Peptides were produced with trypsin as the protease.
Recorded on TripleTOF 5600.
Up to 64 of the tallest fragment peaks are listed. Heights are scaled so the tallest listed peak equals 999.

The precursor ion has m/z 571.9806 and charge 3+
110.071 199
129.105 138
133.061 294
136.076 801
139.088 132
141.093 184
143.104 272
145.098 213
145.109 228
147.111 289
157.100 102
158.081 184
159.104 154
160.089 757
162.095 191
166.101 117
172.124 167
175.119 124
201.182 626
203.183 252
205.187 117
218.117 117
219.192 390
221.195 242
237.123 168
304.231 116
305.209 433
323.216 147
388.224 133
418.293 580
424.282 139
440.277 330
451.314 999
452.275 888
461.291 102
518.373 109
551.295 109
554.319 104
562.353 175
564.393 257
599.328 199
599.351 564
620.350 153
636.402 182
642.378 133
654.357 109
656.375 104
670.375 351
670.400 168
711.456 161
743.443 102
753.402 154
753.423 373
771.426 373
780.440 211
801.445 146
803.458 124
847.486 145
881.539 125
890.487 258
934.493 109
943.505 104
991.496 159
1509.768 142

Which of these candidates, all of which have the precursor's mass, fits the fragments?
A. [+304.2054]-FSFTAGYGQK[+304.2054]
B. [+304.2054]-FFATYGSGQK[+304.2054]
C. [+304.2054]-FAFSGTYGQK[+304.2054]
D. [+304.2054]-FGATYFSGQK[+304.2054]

B, that is, [+304.2054]-FFATYGSGQK[+304.2054]. b and y ions that find a matching peak: 3 for A, 9 for B, 4 for C and 3 for D.

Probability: 0.99
Annotated peaks: imm. Y (136.076), cleaved tag (305.209), a1 (424.282), y1 (451.314), b1 (452.275), y2-NH3 (562.353), b2 (599.351), y3 (636.402), a3 (642.378), b3 (670.375), b4-H2O (753.423), b4 (771.426), y5 (780.440), b5 (934.493), y6 (943.505), b6 (991.496)